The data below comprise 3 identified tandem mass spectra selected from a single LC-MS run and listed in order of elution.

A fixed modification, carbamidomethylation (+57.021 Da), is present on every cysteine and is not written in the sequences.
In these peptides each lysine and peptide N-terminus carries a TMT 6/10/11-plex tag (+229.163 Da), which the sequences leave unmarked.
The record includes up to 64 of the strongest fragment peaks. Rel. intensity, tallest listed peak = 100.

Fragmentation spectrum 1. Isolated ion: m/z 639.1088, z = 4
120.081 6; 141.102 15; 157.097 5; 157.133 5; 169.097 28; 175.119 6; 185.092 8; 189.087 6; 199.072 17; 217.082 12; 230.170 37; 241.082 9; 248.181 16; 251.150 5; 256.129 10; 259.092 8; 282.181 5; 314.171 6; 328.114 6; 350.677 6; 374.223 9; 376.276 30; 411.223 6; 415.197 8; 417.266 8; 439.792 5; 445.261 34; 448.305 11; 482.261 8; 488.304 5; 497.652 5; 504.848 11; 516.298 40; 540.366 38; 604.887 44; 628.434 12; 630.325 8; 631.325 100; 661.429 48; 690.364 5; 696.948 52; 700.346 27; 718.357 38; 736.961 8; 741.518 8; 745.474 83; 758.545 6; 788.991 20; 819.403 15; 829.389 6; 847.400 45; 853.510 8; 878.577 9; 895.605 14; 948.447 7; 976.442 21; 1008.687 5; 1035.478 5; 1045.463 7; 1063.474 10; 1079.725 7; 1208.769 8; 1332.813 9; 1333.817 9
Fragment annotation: [(376.276, "y1"), (758.545, "y4"), (895.605, "y5"), (448.305, "y5 2+"), (1008.687, "y6"), (504.848, "y6 2+"), (1079.725, "y7"), (540.366, "y7 2+"), (1208.769, "y8"), (604.887, "y8 2+"), (661.429, "y9 2+"), (696.948, "y10 2+"), (745.474, "y11 2+"), (788.991, "y12 2+"), (853.510, "y13 2+"), (374.223, "b2"), (445.261, "b3"), (516.298, "b4"), (631.325, "b5"), (718.357, "b6"), (847.400, "b7"), (976.442, "b8"), (1063.474, "b9"), (628.434, "y3-NH3"), (741.518, "y4-NH3"), (878.577, "y5-NH3"), (439.792, "y5-NH3 2+"), (736.961, "y11-NH3 2+"), (700.346, "b6-H2O"), (829.389, "b7-H2O"), (1045.463, "b9-H2O"), (417.266, "a3"), (488.304, "a4"), (690.364, "a6"), (819.403, "a7"), (948.447, "a8"), (1035.478, "a9"), (141.102, "int. PA-CO"), (157.097, "int. SP-CO"), (169.097, "int. PA"), (185.092, "int. SP"), (189.087, "int. SE-CO"), (199.072, "int. SE-H2O"), (217.082, "int. SE"), (241.082, "int. EE-H2O"), (251.150, "int. IH"), (256.129, "int. SPA"), (259.092, "int. EE"), (282.181, "int. PAI"), (314.171, "int. AIE"), (411.223, "int. PAIE"), (482.261, "int. PAIEA"), (230.170, "whole tag")]
Candidate peptides:
* GSAADSEESPAIEAIHLLRK as its M+1 isotope (99%)
Observed mass: 2552.406 Da (M+1 peak)

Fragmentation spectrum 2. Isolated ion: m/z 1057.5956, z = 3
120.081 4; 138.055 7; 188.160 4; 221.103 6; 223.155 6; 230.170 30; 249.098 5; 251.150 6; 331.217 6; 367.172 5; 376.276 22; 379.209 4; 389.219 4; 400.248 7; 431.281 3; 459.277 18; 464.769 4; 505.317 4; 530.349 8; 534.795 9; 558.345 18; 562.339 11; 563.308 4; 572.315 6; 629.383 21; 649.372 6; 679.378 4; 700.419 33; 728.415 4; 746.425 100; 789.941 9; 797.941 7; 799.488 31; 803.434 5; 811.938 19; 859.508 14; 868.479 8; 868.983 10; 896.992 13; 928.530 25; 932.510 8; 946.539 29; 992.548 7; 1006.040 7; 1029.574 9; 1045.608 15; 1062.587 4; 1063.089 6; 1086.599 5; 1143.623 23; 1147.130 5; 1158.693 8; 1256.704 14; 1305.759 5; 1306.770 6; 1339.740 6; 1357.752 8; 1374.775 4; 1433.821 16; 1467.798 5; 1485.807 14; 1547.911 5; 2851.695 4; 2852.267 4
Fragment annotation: [(376.276, "y1"), (505.317, "y2"), (562.339, "y3"), (649.372, "y4"), (746.425, "y5"), (859.508, "y6"), (946.539, "y7"), (1045.608, "y8"), (1158.693, "y9"), (1305.759, "y10"), (1433.821, "y12"), (331.217, "b1"), (459.277, "b2"), (558.345, "b3"), (629.383, "b4"), (700.419, "b5"), (799.488, "b6"), (928.530, "b7"), (1029.574, "b8"), (1086.599, "b9"), (1143.623, "b10"), (1256.704, "b11"), (1357.752, "b12"), (1485.807, "b13"), (811.938, "b14 2+"), (868.479, "b15 2+"), (896.992, "b16 2+"), (932.510, "b17 2+"), (1006.040, "b18 2+"), (1062.587, "b19 2+"), (728.415, "y5-H2O"), (464.769, "y7-H2O 2+"), (1339.740, "b12-H2O"), (1467.798, "b13-H2O"), (1147.130, "b21-NH3 2+"), (431.281, "a2"), (530.349, "a3"), (223.155, "int. HI-CO"), (251.150, "int. HI"), (367.172, "int. TQH"), (379.209, "int. QHI"), (389.219, "int. IGAF"), (120.081, "imm F"), (230.170, "whole tag"), (868.983, "b15 2+ M+1"), (1063.089, "b19 2+ M+1"), (1306.770, "y10 M+1")]
Candidate peptides:
* TQVAAVETGGITQHIGAFLVSLPSGEK as its M+2 isotope (99%)
Observed mass: 3169.765 Da (M+2 peak)

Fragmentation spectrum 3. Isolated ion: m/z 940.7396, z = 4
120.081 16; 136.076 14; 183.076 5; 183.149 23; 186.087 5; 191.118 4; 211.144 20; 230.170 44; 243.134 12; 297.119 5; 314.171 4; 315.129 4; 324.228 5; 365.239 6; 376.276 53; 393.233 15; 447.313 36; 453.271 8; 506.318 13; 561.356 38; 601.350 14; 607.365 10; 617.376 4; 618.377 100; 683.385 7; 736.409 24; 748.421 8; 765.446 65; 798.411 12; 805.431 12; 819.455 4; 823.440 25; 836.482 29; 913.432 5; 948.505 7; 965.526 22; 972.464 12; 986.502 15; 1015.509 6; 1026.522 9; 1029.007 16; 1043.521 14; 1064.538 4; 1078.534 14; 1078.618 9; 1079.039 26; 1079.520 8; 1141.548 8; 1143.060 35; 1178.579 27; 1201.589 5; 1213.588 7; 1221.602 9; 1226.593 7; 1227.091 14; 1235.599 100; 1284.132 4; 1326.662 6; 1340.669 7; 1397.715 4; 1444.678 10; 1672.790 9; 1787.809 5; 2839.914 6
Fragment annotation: [(376.276, "y1"), (447.313, "y2"), (561.356, "y3"), (618.377, "y4"), (765.446, "y5"), (836.482, "y6"), (965.526, "y7"), (1078.618, "y8"), (393.233, "b1"), (506.318, "b2"), (607.365, "b3"), (736.409, "b4"), (823.440, "b5"), (986.502, "b6"), (1043.521, "b7"), (1201.589, "b9"), (1444.678, "b11"), (1672.790, "b13"), (1787.809, "b14"), (972.464, "b15 2+"), (1029.007, "b16 2+"), (1078.534, "b17 2+"), (1143.060, "b18 2+"), (1178.579, "b19 2+"), (1235.599, "b20 2+"), (1284.132, "b21 2+"), (1340.669, "b22 2+"), (601.350, "y4-NH3"), (748.421, "y5-NH3"), (819.455, "y6-NH3"), (948.505, "y7-NH3"), (805.431, "b5-H2O"), (1226.593, "b20-H2O 2+"), (1227.091, "b20-NH3 2+"), (365.239, "a1"), (183.149, "int. PL-CO"), (186.087, "int. GQ"), (211.144, "int. PL"), (243.134, "int. LE"), (297.119, "int. EAN-H2O"), (314.171, "int. LEA"), (315.129, "int. EAN"), (324.228, "int. PLL"), (453.271, "int. PLLE"), (120.081, "imm F"), (136.076, "imm Y"), (230.170, "whole tag"), (1079.039, "b17 2+ M+1")]
Candidate peptides:
* YLTESYGTGQDIDDRIVEANPLLEAFGNAK as its M+2 isotope (99%)
Observed mass: 3758.929 Da (M+2 peak)

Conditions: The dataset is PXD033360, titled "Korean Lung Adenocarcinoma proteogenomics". The sample was taken from Homo sapiens. Experimental condition: material: lung tissue; clinical group: never-smoker lung adenocarcinoma without EGFR or ALK alteration; extract: tryptic peptides, high-pH reversed-phase fraction, global proteome; fraction: 16. Cleaved with trypsin. MS/MS on Q Exactive, fragmentation by HCD.